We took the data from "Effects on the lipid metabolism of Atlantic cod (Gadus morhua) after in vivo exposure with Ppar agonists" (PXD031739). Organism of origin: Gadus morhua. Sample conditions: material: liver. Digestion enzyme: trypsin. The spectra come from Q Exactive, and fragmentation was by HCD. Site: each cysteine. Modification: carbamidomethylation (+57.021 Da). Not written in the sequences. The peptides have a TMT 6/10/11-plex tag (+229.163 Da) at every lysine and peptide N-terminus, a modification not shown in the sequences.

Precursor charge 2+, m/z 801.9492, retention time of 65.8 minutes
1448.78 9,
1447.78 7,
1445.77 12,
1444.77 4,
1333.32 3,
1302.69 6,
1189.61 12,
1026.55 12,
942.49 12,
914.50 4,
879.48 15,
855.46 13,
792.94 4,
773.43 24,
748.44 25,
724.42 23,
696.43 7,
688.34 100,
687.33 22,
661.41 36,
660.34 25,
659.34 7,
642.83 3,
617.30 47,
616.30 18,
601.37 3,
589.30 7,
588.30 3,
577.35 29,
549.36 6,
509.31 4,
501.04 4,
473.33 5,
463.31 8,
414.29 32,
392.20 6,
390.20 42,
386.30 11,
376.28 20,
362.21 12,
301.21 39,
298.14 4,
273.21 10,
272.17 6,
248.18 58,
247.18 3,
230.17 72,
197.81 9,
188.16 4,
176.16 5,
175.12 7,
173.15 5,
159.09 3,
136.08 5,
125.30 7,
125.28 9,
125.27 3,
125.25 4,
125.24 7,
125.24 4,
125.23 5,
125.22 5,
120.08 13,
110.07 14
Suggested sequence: AIYFMSPTSK
Estimated confidence: 0.99
Modified residues: only the fixed ones
Monoisotopic mass: 1601.8893 Da
Precursor mass error: -3.4 ppm
Intensity explained: 44%
Backbone bonds with an ion: 8 of 9
Species: Gadus morhua
Measured neutral mass: 1601.884 Da
What each peak is:
120.08 → imm(F)
136.08 → imm(Y)
230.17 → tag ion
273.21 → a1
301.21 → b1
376.28 → y1
386.30 → a2
414.29 → b2
463.31 → y2
549.36 → a3
577.35 → b3
661.41 → y4
696.43 → a4
724.42 → b4
748.44 → y5
792.94 → p-H2O 2+
855.46 → b5
879.48 → y6
914.50 → a6
942.49 → b6
1026.55 → y7
1189.61 → y8
1302.69 → y9